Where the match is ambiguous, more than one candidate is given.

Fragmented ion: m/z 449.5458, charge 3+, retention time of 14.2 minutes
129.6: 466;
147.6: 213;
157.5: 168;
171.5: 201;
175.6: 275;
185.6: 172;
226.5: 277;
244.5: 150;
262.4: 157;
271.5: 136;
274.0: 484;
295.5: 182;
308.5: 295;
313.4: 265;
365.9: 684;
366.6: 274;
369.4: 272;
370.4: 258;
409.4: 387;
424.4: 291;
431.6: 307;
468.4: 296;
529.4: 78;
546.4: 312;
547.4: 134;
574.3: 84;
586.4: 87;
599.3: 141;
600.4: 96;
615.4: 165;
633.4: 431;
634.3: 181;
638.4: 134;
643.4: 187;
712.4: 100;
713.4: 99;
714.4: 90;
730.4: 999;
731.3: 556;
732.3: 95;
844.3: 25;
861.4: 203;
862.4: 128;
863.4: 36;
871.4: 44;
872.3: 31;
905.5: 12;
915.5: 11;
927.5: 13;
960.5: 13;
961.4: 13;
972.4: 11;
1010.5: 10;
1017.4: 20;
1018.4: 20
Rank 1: QSNGVMPSHFSR (near certain, 99%)
PTMs: none
Monoisotopic mass: 1345.6197 Da
Precursor error: -3.1 ppm
Intensity explained: 57%
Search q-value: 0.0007
Protein's organism: Xenopus laevis
Measured neutral mass: 1345.616 Da
Residues whose order the peaks leave open: Q1-G4, S11-R12
Matched peaks: y6 = 730.4, y6^2+ = 365.9, y6 iso1 = 731.3, y4^2+ = 274.0, y5 = 633.4, y3 = 409.4, y4 = 546.4, y7^2+ = 431.6, b5-H2O = 468.4, b4-H2O = 369.4, y7 = 861.4, y5 iso1 = 634.3, y5-H2O = 615.4, y2 = 262.4, y6^3+ = 244.5, b6-H2O = 599.3, y4 iso1 = 547.4, y7 iso1 = 862.4, y4-NH3 = 529.4, y7-NH3 = 844.3, y8 = 960.5

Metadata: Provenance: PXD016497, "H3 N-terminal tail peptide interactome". The sample was taken from Xenopus laevis. Experimental condition: material: egg extract; extract: biotinylated H3.3 N-terminal tail peptide pull-down, streptavidin beads. Peptides were produced with trypsin as the protease. The mass spectrometer used was Orbitrap Fusion, with HCD as the fragmentation method. Expect fragment mass errors of up to 0.5 m/z.